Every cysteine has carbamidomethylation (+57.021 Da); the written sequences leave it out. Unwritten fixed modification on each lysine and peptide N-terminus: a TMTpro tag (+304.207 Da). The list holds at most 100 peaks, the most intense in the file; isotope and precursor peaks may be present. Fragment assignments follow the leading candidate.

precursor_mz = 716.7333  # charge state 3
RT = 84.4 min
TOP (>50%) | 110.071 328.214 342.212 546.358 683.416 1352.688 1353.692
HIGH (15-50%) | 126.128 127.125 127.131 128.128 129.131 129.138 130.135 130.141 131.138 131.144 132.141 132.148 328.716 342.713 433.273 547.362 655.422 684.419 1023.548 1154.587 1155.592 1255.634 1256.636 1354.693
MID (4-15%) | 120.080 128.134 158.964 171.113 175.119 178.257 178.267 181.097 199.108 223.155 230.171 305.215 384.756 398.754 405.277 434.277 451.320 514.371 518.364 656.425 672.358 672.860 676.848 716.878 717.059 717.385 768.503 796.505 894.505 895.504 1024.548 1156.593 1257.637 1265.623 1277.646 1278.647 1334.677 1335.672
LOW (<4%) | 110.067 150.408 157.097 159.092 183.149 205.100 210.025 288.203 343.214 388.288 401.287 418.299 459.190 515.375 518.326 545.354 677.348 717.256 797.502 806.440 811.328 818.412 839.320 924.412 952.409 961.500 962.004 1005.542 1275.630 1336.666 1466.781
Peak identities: immonium H = 110.071, tag reporter = 126.128, tag reporter = 127.125, tag reporter = 127.131, tag reporter = 128.128, tag reporter = 128.134, tag reporter = 129.131, tag reporter = 129.138, tag reporter = 130.135, tag reporter = 130.141, tag reporter = 131.138, tag reporter = 131.144, tag reporter = 132.141, tag reporter = 132.148, int. PT-CO = 171.113, y1 = 175.119, int. PT-H2O = 181.097, int. PT = 199.108, y2 = 288.203, intact tag = 305.215, b3²⁺ = 342.212, b3²⁺ 13C = 342.713, b3²⁺ 13C2 = 343.214, b4²⁺ = 398.754, y3 = 401.287, a1 = 405.277, b1 = 433.273, b1 13C = 434.277, int. PTME = 459.190, y4 = 514.371, y4 13C = 515.375, a2 = 518.364, b2 = 546.358, b2 13C = 547.362, a3 = 655.422, a3 13C = 656.425, y12²⁺ = 676.848, y12²⁺ 13C = 677.348, b3 = 683.416, b3 13C = 684.419, a4 = 768.503, b4 = 796.505, b4 13C = 797.502, y8 = 894.505, y8 13C = 895.504, y9-H2O = 1005.542, y9 = 1023.548, y9 13C = 1024.548, y10 = 1154.587, y10 13C = 1155.592, y10 13C2 = 1156.593, y11 = 1255.634, y11 13C = 1256.636, y11 13C2 = 1257.637, b9-NH3 = 1334.677, y12-NH3 = 1335.672, y12-NH3 13C = 1336.666, y12 = 1352.688, y12 13C = 1353.692, y12 13C2 = 1354.693
Shortlist:
1. QLHIPTMEN(-nh3)GPELILR	moderate
Measured neutral mass: 2147.178 Da

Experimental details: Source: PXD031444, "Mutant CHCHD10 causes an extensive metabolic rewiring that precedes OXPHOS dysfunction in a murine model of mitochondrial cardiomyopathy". Sample origin: Mus musculus. Sample details: material: heart. Protease for the digest: trypsin. Mass spectrometer: Orbitrap Fusion Lumos. Fragmentation method: HCD.